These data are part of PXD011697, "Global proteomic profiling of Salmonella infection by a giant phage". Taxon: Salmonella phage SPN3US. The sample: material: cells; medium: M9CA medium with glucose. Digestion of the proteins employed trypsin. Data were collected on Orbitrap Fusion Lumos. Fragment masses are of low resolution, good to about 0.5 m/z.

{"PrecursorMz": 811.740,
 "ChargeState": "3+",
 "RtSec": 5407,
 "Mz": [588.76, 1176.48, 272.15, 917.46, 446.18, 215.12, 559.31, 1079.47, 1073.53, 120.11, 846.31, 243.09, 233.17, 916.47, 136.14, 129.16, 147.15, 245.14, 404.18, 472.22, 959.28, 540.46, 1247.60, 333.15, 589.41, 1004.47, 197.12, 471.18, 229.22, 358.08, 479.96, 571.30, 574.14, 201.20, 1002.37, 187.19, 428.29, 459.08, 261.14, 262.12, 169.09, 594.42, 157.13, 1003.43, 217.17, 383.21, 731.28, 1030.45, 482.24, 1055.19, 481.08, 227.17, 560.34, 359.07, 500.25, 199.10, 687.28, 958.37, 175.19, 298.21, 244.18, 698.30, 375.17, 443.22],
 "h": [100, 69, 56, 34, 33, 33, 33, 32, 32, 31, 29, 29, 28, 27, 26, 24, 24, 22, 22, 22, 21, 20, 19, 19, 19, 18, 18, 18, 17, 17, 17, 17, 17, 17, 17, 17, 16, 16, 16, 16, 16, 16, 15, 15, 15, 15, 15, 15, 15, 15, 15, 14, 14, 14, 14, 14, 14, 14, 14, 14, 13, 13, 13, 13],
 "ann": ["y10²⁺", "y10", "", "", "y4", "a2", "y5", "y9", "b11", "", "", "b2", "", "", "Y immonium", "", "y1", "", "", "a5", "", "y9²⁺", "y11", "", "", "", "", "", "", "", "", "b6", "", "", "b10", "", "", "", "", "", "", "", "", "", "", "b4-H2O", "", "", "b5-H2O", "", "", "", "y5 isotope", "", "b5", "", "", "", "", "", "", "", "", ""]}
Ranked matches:
  ELTGVAGC[+57.0215]DVAIAPPEMYIDLAK (near certain)
Modified residues: carbamidomethylation on C8 | Elemental formula: C107H173N25O35S2 | Explained intensity: 40% | Backbone bonds with an ion: 11 of 22 | Order taken from the database: E1-L2, T3-V5, G7-V10, P15-Y18, D20-A22